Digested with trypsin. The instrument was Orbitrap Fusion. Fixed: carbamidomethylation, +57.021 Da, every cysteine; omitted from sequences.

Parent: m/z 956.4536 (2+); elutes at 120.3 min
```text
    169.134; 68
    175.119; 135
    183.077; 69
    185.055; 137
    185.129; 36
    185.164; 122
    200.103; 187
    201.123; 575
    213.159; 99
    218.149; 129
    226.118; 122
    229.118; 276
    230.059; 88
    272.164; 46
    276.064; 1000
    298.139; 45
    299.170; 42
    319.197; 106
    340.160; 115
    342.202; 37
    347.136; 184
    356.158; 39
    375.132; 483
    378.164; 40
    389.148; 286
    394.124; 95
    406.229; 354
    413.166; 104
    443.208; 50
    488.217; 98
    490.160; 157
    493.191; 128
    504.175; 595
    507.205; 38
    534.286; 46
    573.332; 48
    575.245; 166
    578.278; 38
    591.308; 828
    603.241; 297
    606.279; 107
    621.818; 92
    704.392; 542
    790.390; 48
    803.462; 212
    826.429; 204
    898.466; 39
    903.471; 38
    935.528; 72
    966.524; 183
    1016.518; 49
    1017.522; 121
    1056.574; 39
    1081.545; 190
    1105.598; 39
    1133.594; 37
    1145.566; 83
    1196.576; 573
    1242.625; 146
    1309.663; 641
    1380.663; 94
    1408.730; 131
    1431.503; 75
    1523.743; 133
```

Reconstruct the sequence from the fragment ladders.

The precursor m/z of 956.4536 at charge 2+ translates to a neutral mass of 1910.893 Da.

y ions, from the C-terminus, starting at water plus a proton (19.018):
y2 218.149: +199.131 = a gap that fits A + K (order open)
y3 319.197: +101.048 = T
y4 406.229: +87.032 = S
y5 534.286: +128.057 = Q
y6 591.308: +57.022 = G
y7 704.392: +113.084 = L/I
y8 803.462: +99.070 = V
y9 966.524: +163.062 = Y
y10 1081.545: +115.021 = D
y11 1196.576: +115.031 = D
y12 1309.663: +113.087 = L/I
y13 1408.730: +99.067 = V
y14 1523.743: +115.013 = D
Remaining mass between the last y ion and MH+: 388.16 = residues left unassigned

From a start of one proton (1.007), the b ions read from the N-terminal end:
b2 229.118: +228.111 = a gap that fits D + L/I, or E + V, or M + P (order open)
b3 389.148: +160.030 = C(+57.02)
b4 504.175: +115.027 = D
b5 603.241: +99.066 = V

Putting the steps together: [228.111 Da]CDVLDDYVLGQST[199.131 Da]. This is not a full sequence. Each L may be isoleucine.

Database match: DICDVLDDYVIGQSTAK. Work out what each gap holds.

228.111 Da is DI, whose residues add up to 228.111.
199.131 Da is AK, whose residues add up to 199.132.
Whole peptide: calculated 1910.893 Da, measured 1910.893.

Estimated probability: 99%
Peak identities:
- 185.164: int(VL-28)
- 201.123: a_2
- 213.159: int(VL)
- 218.149: y_2
- 229.118: b_2
- 276.064: int(CD)
- 299.170: int(IGQ)
- 319.197: y_3
- 375.132: int(CDV)
- 378.164: int(DYV)
- 389.148: b_3
- 394.124: int(DDY)
- 406.229: y_4
- 488.217: int(ICDV)
- 493.191: int(DDYV)
- 504.175: b_4
- 507.205: int(LDDY)
- 534.286: y_5
- 575.245: a_5
- 591.308: y_6
- 603.241: b_5
- 704.392: y_7
- 803.462: y_8
- 966.524: y_9
- 1081.545: y_10
- 1196.576: y_11
- 1309.663: y_12
- 1408.730: y_13
- 1523.743: y_14